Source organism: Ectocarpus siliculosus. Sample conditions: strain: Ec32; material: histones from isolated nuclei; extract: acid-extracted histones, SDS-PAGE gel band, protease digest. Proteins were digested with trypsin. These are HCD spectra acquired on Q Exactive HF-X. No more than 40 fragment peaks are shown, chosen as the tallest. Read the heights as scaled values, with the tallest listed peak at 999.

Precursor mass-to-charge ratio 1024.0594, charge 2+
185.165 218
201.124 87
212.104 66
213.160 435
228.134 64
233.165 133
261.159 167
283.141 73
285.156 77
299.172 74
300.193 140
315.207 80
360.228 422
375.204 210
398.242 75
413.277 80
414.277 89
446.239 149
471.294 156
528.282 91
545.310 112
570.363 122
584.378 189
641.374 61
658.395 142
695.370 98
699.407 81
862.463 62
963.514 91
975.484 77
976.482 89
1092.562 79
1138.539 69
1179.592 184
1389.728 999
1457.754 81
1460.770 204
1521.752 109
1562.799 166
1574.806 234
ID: VIFLNAPLSETYDLGGPLK, 99%
Formula: C96H151N21O28
Precursor mass error: +0.2 ppm
Share of listed intensity explained: 78%
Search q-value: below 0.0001
From protein: Immunophilin (Esi_0355_0021, D7FZ58)
Protein positions: 218-236
Taxon: Ectocarpus siliculosus
Neutral mass: 2046.104 Da
Stretches of unproven order: V1-I2, P7-L8, G16-K19
Fragment annotation: a2+ 185.17, int. LS 201.12, int. GGP 212.10, b2+ 213.16, int. LN 228.13, int. IF-CO 233.17, int. IF 261.16, int. NAP 283.14, int. LNA 299.17, b3+ 360.23, int. FLN 375.20, y4+ 414.28, int. FLNA 446.24, y5+ 471.29, y6+ 584.38, b6-NH3+ 641.37, b6+ 658.40, y13++ 695.37, y7+ 699.41, y8+ 862.46, y9+ 963.51, y10+ 1092.56, y11+ 1179.59, y13+ 1389.73, y14+ 1460.77, y15+ 1574.81